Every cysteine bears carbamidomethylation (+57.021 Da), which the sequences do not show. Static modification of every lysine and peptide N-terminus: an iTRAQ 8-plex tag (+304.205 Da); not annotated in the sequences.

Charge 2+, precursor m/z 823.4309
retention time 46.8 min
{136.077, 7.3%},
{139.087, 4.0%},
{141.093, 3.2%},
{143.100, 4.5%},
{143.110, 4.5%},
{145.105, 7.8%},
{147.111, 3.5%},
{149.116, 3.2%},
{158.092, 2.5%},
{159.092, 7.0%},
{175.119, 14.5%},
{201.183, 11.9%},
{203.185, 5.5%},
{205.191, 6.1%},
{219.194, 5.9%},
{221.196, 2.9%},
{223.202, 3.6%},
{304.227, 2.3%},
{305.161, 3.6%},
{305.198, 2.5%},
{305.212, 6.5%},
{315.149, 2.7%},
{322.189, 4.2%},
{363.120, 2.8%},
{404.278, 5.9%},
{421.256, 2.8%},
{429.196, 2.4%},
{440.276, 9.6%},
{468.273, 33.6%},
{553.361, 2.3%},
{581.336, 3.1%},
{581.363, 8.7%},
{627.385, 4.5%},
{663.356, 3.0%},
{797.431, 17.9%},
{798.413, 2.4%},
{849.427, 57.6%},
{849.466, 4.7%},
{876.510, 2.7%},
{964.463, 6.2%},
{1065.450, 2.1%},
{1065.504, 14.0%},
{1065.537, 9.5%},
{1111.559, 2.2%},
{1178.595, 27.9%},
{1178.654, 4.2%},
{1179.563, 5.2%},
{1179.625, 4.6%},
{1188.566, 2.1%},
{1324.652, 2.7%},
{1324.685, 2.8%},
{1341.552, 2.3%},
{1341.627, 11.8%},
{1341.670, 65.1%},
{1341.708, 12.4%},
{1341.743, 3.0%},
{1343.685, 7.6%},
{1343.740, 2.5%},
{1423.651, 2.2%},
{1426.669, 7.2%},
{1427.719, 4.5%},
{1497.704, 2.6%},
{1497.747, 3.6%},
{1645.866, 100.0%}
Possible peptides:
1. YITDWQNVFR (very high, 99%)
PTMs: only the fixed ones | Monoisotopic mass: 1644.8567 Da | Share of listed intensity explained: 56% | Bonds covered: 9 of 9 | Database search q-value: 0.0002 | Source protein: EF-hand domain-containing protein (ABHD5, A0ABI7VPQ4) | Protein positions: 249-258 | Species: Felis catus | Order taken from the database: none
Matched peaks:
- 175.119: y1
- 322.189: y2
- 421.256: y3
- 663.356: y5
- 849.427: y6
- 964.463: y7
- 1065.504: y8
- 1178.595: y9
- 468.273: b1
- 581.363: b2
- 797.431: b4
- 1111.559: b6
- 1324.685: b8
- 158.092: y1-NH3
- 305.161: y2-NH3
- 440.276: a1
- 553.361: a2
- 1645.866: precursor
- 136.077: imm Y
- 159.092: imm W
- 305.212: whole tag

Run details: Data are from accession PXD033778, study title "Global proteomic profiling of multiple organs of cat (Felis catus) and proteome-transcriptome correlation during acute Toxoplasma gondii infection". Sample organism: Felis catus. Experimental condition: time: 7 days post-infection. Enzymatic digestion was performed using trypsin. For these measurements the instrument was TripleTOF 5600.